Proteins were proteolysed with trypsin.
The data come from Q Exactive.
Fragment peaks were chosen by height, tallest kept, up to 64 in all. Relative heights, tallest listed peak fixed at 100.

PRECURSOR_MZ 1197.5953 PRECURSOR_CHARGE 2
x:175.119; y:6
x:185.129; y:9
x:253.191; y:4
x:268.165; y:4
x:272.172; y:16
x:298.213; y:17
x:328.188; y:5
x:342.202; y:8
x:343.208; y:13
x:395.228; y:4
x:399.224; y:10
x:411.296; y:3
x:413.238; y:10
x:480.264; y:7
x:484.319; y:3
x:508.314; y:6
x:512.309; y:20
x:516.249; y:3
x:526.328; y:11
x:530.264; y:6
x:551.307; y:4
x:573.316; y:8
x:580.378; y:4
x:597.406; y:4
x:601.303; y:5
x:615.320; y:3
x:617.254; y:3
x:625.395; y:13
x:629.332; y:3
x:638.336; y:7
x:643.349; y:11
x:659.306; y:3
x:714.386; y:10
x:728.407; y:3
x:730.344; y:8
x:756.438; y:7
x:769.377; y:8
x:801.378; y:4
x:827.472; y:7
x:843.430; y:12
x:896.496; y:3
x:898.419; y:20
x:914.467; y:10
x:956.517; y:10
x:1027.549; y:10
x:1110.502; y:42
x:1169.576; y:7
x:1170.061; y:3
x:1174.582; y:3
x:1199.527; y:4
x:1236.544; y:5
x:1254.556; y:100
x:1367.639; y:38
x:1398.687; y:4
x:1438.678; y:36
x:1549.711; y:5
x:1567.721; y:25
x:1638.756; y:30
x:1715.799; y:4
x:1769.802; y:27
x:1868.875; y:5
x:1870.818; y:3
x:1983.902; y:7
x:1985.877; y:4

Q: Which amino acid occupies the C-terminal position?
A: Arginine [R].

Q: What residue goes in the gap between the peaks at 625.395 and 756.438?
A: The residue matching the gap of 131.043 is methionine (M), residue mass 131.040.

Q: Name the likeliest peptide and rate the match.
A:
1. LAILDVMAEAIGSPDEMSAHAPR (confidence 99%)

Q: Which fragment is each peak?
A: [(175.119, "y1"), (185.129, "b2"), (272.172, "y2"), (298.213, "b3"), (328.188, "LDV internal"), (342.202, "ILD internal"), (343.208, "y3"), (411.296, "b4"), (413.238, "AILD internal"), (480.264, "y4"), (508.314, "b5-H2O"), (526.328, "b5"), (551.307, "y5"), (625.395, "b6"), (638.336, "y6"), (756.438, "b7"), (769.377, "y7"), (827.472, "b8"), (898.419, "y8"), (956.517, "b9"), (1027.549, "b10"), (1110.502, "y10"), (1236.544, "y12-H2O"), (1254.556, "y12"), (1367.639, "y13"), (1438.678, "y14"), (1549.711, "y15-H2O"), (1567.721, "y15"), (1638.756, "y16"), (1769.802, "y17"), (1868.875, "y18"), (1983.902, "y19")]